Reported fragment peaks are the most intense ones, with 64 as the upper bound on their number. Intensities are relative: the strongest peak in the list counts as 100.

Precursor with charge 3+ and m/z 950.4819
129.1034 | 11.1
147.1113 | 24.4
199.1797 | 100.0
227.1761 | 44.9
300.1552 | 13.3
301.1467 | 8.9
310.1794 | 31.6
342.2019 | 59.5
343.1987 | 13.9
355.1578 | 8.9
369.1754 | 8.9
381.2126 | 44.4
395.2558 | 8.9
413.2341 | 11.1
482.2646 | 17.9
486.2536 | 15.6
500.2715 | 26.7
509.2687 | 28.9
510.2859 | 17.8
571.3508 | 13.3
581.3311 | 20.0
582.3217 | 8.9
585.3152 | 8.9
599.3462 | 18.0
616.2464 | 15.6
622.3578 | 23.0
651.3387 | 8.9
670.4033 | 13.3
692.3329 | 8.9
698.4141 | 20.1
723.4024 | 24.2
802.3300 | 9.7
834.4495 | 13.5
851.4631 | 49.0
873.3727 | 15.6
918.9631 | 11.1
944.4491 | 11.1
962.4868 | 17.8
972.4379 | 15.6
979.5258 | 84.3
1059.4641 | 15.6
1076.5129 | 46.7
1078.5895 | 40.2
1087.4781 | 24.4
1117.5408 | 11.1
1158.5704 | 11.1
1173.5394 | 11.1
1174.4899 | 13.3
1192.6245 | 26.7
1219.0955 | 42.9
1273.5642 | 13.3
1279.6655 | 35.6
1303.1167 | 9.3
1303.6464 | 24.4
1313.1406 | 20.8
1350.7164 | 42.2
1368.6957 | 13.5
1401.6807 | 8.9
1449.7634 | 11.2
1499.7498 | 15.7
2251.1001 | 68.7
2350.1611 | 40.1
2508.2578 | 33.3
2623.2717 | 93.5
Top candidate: LLDASVVGEEHYSVASNVQQTLQAYK 99%
Mods: none | Chemical formula: C125H197N33O43 | Theoretical neutral mass: 2848.4243 Da | Bond coverage: 21 of 25 | Residues the ladder does not order: G8-E10, H11-S13
What each peak is: y1-H2O 129.1034; y1 147.1113; a2 199.1797; b2 227.1761; internal LDA 300.1552; y2 310.1794; b3 342.2019; internal QTL 343.1987; y3 381.2126; b4 413.2341; b5-H2O 482.2646; b5 500.2715; y4 509.2687; b6-H2O 581.3311; b6 599.3462; y5 622.3578; b7 698.4141; y6 723.4024; y7-NH3 834.4495; y7 851.4631; y16++ 918.9631; y8-NH3 962.4868; y8 979.5258; y19++ 1076.5129; y9 1078.5895; y20-NH3++ 1117.5408; y10 1192.6245; y22++ 1219.0955; y11 1279.6655; y24-H2O++ 1303.1167; y24-NH3++ 1303.6464; y12 1350.7164; y25++ 1368.6957; y13 1449.7634; b14 1499.7498; y20 2251.1001; y21 2350.1611; y23 2508.2578; y24 2623.2717

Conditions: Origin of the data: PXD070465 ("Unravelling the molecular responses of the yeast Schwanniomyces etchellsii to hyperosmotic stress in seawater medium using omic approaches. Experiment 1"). Experimental condition: organism: Schwanniomyces etchellsii; strain: CECT 11406; material: yeast cells. The digestion used trypsin. Analysis was carried out on TripleTOF 6600+.